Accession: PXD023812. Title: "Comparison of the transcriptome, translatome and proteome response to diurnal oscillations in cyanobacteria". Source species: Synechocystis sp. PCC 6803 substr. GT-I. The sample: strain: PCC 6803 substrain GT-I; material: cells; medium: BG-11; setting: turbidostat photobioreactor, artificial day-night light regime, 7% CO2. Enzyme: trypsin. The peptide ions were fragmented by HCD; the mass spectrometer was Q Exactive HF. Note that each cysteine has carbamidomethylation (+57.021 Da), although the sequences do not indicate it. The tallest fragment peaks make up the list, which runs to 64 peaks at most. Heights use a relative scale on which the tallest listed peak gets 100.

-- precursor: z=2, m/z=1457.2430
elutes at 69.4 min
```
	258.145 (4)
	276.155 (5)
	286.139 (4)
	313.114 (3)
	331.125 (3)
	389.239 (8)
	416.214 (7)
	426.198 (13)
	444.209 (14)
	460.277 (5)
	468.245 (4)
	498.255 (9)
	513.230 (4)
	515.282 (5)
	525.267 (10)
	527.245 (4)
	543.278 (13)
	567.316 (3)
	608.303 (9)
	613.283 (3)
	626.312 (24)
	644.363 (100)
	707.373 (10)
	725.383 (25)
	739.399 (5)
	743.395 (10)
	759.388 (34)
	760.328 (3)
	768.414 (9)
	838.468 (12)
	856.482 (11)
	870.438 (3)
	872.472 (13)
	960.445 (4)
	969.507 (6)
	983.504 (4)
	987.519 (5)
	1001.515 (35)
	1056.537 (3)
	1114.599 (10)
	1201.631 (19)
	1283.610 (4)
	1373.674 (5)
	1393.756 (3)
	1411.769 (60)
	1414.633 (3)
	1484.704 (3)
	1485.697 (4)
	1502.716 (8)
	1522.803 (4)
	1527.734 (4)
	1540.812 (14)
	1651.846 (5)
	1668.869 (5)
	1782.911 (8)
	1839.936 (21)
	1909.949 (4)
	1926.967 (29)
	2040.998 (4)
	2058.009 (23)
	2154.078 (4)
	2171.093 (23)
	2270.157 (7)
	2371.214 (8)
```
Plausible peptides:
  SADGLVTVLMSGNQEPLSIEIDPSALEK (prob. 99%)
Error: +0.9 ppm
Share of listed intensity explained: 89%
Bonds covered: 20 of 27
Protein match: Nucleoid-associated protein slr1847 (slr1847, P73057)
Neutral mass: 2912.471 Da
Order taken from the database: S1-G4, T7-V8, P16-L17, P23-S24, E27-K28
Peak identities:
y2-H2O: 258.145
y2: 276.155
internal DGL: 286.139
b4-H2O: 313.114
b4: 331.125
y3: 389.239
a5: 416.214
b5-H2O: 426.198
b5: 444.209
y4: 460.277
internal QEPL: 468.245
internal PSALE: 498.255
a6: 515.282
b6-H2O: 525.267
b6: 543.278
b7-H2O: 626.312
y6: 644.363
b8-H2O: 725.383
b8: 743.395
y7: 759.388
b9-H2O: 838.468
b9: 856.482
y8: 872.472
b10-H2O: 969.507
y9-H2O: 983.504
b10: 987.519
y9: 1001.515
b11-H2O: 1056.537
y10: 1114.599
y11: 1201.631
b14: 1373.674
y13-H2O: 1393.756
y13: 1411.769
b15-H2O: 1484.704
b15-NH3: 1485.697
b15: 1502.716
y14-H2O: 1522.803
y14: 1540.812
y15-NH3: 1651.846
y15: 1668.869
y16: 1782.911
y17: 1839.936
y18-NH3: 1909.949
y18: 1926.967
y19-NH3: 2040.998
y19: 2058.009
y20-NH3: 2154.078
y20: 2171.093
y22: 2371.214